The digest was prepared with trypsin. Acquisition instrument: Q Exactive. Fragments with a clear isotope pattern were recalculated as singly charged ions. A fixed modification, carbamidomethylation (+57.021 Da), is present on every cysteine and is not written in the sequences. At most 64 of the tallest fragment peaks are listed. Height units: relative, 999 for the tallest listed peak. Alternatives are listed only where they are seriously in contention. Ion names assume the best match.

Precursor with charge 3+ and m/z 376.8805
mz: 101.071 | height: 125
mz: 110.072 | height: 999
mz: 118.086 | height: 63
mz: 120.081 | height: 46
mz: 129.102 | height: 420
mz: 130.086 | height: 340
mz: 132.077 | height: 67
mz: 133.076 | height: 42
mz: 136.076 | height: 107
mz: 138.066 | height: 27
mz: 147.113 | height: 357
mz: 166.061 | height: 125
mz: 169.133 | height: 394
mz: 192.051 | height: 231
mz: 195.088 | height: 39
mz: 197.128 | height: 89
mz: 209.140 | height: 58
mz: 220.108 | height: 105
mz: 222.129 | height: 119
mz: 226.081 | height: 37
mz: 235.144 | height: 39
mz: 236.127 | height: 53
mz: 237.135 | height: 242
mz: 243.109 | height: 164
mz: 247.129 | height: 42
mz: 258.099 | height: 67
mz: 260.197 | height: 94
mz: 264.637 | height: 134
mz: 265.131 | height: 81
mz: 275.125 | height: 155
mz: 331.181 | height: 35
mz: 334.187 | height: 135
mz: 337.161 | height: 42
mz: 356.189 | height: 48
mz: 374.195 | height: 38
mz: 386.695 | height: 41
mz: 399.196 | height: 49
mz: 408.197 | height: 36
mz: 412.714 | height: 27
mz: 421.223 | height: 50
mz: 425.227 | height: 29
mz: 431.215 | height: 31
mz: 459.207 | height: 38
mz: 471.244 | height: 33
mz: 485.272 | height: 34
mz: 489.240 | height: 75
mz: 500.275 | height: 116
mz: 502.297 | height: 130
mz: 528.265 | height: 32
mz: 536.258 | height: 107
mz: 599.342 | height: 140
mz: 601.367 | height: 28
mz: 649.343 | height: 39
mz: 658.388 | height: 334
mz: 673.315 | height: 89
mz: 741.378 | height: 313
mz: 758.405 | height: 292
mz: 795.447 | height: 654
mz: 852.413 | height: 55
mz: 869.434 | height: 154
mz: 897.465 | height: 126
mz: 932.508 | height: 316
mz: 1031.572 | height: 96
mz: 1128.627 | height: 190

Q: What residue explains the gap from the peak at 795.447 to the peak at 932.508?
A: The observed gap, 137.061, agrees with the residue mass of histidine (H), 137.059.

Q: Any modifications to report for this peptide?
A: No, none to report.

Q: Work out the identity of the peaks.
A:
- y1 +K, 147.11
- y2 +I, 260.20
- y4 +NQ, 502.30
- y5 +V, 601.37
- y6 +G, 658.39
- y7 +H, 795.45
- y8 +H, 932.51
- y9 +V, 1031.57
- b2 +PV, 197.13
- b3 +H, 334.19
- b4 +H, 471.24
- b4²⁺, 236.13
- b5 +G, 528.27
- b5²⁺, 264.64
- b7 +VN, 741.38
- b8 +Q, 869.43
- y1-H2O, 129.10
- y1-NH3, 130.09
- y4-NH3, 485.27
- b8-NH3, 852.41
- a2, 169.13
- a5, 500.28
- p, 1128.63
- internal HG, 195.09
- internal VH-CO, 209.14
- internal VH, 237.14
- internal NQ, 243.11
- internal HH-CO, 247.13
- internal HH, 275.13
- internal VHH, 374.20
- internal GVNQ, 399.20
- internal HGVN, 408.20
- internal VHHG, 431.22
- immonium Q, 101.07
- immonium H, 110.07

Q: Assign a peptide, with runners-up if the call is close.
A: PVHHGVNQIK
Probability correct: 99%

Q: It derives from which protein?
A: Ribosomal protein L15 (rpl15, Q6DHS3), residues 84 to 93.

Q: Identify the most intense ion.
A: m/z 110.072, ion immonium H, the immonium ion of histidine.